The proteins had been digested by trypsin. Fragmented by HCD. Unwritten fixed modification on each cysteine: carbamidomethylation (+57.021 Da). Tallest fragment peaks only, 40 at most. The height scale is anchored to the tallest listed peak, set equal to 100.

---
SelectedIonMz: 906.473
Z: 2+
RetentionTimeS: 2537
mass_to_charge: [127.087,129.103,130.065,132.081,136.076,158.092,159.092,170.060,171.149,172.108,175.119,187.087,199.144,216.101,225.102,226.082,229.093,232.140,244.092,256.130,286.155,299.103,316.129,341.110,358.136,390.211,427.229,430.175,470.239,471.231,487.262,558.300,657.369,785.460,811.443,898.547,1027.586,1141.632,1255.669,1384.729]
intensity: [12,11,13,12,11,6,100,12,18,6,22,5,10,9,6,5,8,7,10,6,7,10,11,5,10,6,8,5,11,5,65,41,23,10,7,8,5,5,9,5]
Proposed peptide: no confident match
Measured neutral mass: 1810.931 Da